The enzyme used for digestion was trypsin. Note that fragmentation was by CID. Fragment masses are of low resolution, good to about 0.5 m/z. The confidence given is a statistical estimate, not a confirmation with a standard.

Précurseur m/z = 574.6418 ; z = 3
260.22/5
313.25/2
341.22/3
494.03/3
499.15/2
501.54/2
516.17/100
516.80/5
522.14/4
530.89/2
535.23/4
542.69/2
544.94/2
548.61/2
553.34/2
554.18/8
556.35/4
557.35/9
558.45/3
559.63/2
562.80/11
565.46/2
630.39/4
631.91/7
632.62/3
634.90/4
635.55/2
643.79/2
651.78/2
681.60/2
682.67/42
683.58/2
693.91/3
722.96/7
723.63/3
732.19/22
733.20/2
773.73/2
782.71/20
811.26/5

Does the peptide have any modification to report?
None.

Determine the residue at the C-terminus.
It is lysine (K).

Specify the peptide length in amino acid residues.
It contains 16 residues.

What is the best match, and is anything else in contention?
TGTVTFEVEKAIGEIK
Probability correct: 99%

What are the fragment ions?
ion	m/z
y6	630.39
y9^2	494.03
y11^2	631.91
y12^2	682.67
y14^2	782.71
y15^2	811.26
y14-18^3	516.17
b4-18	341.22
y13^2 or b14^2	732.19

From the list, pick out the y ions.
y6, y9, y11, y12, y14 and y15.

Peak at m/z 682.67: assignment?
m/z 682.67 is assigned as y12^2, that is, the last 12 residues (TFEVEKAIGEIK), charge 2+.

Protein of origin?
Large ribosomal subunit protein uL1 (rplA, Q06797), residues 142 to 157.